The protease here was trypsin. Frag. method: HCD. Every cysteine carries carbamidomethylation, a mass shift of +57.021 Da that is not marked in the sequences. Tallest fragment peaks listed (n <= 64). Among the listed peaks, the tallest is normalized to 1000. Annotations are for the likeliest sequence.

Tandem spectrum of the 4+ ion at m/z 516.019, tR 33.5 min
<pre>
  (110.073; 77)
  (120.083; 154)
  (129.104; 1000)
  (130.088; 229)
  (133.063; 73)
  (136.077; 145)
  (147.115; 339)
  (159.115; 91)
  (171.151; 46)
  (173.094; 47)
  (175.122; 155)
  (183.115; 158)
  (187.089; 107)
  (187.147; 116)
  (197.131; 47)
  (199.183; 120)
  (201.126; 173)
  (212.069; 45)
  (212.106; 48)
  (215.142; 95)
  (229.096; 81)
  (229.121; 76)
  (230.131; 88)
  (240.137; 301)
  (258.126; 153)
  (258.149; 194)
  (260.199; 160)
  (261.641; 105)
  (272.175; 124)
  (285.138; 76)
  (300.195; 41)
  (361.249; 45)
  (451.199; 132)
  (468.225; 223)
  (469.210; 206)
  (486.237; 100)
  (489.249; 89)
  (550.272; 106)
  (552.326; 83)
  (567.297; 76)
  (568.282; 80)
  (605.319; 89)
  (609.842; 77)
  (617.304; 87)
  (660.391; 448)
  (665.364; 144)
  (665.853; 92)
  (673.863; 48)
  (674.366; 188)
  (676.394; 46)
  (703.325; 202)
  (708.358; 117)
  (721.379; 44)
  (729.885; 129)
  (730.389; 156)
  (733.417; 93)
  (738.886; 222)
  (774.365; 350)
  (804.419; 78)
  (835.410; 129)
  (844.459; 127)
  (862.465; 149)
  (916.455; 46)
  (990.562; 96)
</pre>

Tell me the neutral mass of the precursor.
That works out to 2060.047 Da: (m/z − 1.00728) × 4.

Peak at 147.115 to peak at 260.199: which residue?
The gap is 113.084, which matches leucine or isoleucine (L/I), residue mass 113.084.

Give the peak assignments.
147.12,y1 +K
260.20,y2 +I
361.25,y3 +T
605.32,y5 +ED
733.42,y6 +K
862.47,y7 +E
990.56,y8 +K
552.33,y9²⁺ +L
609.84,y10²⁺ +D
674.37,y11²⁺ +Q(+0.98)
738.89,y12²⁺ +E
258.15,b2 +EK
486.24,b4 +NN
129.10,y1-H2O
130.09,y1-NH3
230.13,y4-NH3²⁺
844.46,y7-H2O
665.36,y11-H2O²⁺
665.85,y11-NH3²⁺
729.89,y12-H2O²⁺
240.14,b2-H2O
468.23,b4-H2O
469.21,b4-NH3
567.30,b5-H2O
568.28,b5-NH3
730.39,y12-H2O²⁺ M+1

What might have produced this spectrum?
EKNNVEQ(+0.98)DLKEKEDTIK (confidence 98%)

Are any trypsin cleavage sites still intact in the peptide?
The number of missed sites is 3: after K2, K10 and K12.